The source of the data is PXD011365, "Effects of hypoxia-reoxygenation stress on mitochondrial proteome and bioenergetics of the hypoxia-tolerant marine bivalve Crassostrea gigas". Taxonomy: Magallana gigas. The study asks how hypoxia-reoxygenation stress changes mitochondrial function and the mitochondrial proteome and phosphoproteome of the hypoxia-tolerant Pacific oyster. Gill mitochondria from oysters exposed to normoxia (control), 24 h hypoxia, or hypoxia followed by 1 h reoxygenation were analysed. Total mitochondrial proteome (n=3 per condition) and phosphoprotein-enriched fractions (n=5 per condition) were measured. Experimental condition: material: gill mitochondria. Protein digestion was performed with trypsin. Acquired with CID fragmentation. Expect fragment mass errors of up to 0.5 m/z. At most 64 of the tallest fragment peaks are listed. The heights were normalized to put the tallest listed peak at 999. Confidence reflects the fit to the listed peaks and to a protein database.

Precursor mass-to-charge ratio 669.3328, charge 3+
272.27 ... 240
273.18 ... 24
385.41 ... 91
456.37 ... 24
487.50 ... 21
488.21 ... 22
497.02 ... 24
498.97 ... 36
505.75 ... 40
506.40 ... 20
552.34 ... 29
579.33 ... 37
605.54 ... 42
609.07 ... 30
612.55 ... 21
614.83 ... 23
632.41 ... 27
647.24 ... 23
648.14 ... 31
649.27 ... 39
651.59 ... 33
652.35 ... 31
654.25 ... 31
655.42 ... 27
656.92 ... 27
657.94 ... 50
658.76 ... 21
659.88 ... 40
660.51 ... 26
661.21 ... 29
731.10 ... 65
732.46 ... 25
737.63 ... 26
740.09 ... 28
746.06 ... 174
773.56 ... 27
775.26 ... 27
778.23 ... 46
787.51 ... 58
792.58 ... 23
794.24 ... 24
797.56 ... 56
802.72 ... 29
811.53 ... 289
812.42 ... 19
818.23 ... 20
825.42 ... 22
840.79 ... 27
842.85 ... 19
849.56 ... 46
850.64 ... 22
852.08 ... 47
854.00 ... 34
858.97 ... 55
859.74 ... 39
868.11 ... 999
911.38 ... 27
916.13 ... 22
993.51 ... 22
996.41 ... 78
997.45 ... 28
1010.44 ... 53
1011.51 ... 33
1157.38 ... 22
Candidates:
1) QLAEQNLNVFAMDM(ox)IPR, 70%
2) QLAEQNLNVFAM(ox)DMIPR, 25%
Precursor neutral mass: 2004.977 Da
Fragment annotation for the leading candidate:
m/z 272.27: y2
m/z 385.41: y3
m/z 498.97: y8^2
m/z 552.34: b5-H2O
m/z 605.54: y10^2
m/z 797.56: b7
m/z 811.53: b14^2
m/z 849.56: y7
m/z 850.64: y7+i
m/z 868.11: b15^2
m/z 996.41: y8
m/z 997.45: y8+i